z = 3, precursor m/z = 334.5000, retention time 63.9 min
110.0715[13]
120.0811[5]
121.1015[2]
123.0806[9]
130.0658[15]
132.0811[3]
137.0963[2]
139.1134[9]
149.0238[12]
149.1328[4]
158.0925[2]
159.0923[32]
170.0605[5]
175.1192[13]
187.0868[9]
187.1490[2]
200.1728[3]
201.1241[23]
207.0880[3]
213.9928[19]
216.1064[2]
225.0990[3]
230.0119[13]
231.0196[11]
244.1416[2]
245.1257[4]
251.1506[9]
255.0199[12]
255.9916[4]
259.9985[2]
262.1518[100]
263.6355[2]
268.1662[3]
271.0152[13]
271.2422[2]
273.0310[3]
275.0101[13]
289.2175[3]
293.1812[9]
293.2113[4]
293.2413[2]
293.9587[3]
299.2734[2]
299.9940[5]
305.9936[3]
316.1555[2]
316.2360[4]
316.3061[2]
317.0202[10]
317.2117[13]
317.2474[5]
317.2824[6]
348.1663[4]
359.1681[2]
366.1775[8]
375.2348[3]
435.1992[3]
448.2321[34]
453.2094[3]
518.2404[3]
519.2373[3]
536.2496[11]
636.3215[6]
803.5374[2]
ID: DLHSTWSR
Reliability: 99%
Modifications: none
Monoisotopic mass: 1000.4726 Da
Mass error: +5.5 ppm
Explained intensity: 50%
Cleavages seen: 5 of 7
Protein match: Protein FAM234B (FAM234B, A2RU67)
Location: 131-138
Order not fixed by the main ion series: D1-H3
Peak identities: Imm-H 110.0715 | y1-NH3 158.0925 | Imm-W 159.0923 | y1 175.1192 | a2 201.1241 | int. HS-H2O 207.0880 | y3-NH3 2+ 216.1064 | int. HS 225.0990 | y2-H2O 244.1416 | y2-NH3 245.1257 | int. LH 251.1506 | y2 262.1518 | b3-H2O 348.1663 | b3 366.1775 | b4-H2O 435.1992 | y3 448.2321 | b4 453.2094 | b5-H2O 536.2496

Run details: Material from Homo sapiens was analysed. Proteolysis: trypsin. Fragmentation was carried out by HCD.